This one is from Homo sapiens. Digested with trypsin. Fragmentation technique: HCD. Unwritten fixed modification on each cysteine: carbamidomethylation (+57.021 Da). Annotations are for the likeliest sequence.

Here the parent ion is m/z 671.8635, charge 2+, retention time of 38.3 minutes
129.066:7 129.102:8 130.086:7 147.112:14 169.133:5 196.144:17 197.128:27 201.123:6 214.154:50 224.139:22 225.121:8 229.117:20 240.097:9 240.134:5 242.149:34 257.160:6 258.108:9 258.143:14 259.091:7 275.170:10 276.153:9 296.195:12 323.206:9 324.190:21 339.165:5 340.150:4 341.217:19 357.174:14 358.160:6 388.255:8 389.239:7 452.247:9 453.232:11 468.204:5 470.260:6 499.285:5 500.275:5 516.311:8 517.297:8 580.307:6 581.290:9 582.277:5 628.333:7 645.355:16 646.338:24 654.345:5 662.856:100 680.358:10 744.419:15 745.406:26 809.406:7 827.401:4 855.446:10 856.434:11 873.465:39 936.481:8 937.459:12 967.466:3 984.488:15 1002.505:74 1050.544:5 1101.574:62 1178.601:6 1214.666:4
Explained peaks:
147.112  y1
275.170  y2
388.255  y3
517.297  y4
646.338  y5
745.406  y6
873.465  y7
1002.505  y8
1101.574  y9
1214.666  y10
242.149  b2
341.217  b3
470.260  b4
129.102  y1-H2O
130.086  y1-NH3
257.160  y2-H2O
258.143  y2-NH3
499.285  y4-H2O
500.275  y4-NH3
628.333  y5-H2O
855.446  y7-H2O
856.434  y7-NH3
984.488  y8-H2O
224.139  b2-H2O
225.121  b2-NH3
323.206  b3-H2O
324.190  b3-NH3
452.247  b4-H2O
453.232  b4-NH3
580.307  b5-H2O
581.290  b5-NH3
680.358  b6-NH3
809.406  b7-NH3
937.459  b8-H2O
1050.544  b9-H2O
1178.601  b10-H2O
214.154  a2
662.856  prec-H2O^2+
201.123  internal VE-CO
229.117  internal VE
240.097  internal EQ-H2O
258.108  internal EQ
259.091  internal EQ[Deamidated]
339.165  internal VEQ-H2O
340.150  internal VEQ[Deamidated]-H2O
357.174  internal VEQ
358.160  internal VEQ[Deamidated]
Leading candidate: QLVEQVEQ[Deamidated]IQK 0.60; QLVEQVEQIQ[Deamidated]K 0.35
Same sequence; the site is what is uncertain.
Protein's organism: Homo sapiens | Precursor neutral mass: 1341.712 Da